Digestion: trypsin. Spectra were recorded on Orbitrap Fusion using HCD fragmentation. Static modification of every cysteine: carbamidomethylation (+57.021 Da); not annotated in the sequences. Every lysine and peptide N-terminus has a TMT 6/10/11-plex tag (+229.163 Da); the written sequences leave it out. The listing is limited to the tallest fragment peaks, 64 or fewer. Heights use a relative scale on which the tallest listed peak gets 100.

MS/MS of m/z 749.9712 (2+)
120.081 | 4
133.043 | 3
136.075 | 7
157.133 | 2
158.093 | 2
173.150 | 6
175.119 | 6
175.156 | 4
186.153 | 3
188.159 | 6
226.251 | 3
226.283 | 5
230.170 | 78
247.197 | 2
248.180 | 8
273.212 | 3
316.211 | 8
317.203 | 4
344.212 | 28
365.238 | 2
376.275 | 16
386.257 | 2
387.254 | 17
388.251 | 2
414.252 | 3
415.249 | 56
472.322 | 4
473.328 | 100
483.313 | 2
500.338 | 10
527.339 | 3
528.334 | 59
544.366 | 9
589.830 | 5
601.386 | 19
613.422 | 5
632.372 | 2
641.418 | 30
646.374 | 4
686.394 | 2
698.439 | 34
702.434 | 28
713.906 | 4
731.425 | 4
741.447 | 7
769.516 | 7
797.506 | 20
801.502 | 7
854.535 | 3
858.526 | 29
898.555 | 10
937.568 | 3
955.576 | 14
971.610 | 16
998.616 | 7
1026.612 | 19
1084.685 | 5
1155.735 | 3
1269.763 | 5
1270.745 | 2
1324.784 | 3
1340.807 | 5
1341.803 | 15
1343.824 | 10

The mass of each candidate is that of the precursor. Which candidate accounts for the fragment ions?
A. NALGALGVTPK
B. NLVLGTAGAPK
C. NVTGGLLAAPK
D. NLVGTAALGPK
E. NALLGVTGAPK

Option E: NALLGVTGAPK.

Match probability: 99%
Annotation: whole tag at 230.170, b1+ at 344.212, y1+ at 376.275, a2+ at 387.254, b2+ at 415.249, y2+ at 473.328, a3+ at 500.338, y3-NH3+ at 527.339, b3+ at 528.334, y3+ at 544.366, y4+ at 601.386, a4+ at 613.422, b4+ at 641.418, b5+ at 698.439, y5+ at 702.434, a6+ at 769.516, b6+ at 797.506, y6+ at 801.502, y7+ at 858.526, b7+ at 898.555, b8-H2O+ at 937.568, b8+ at 955.576, y8+ at 971.610, a9+ at 998.616, b9+ at 1026.612, y9+ at 1084.685, y10+ at 1155.735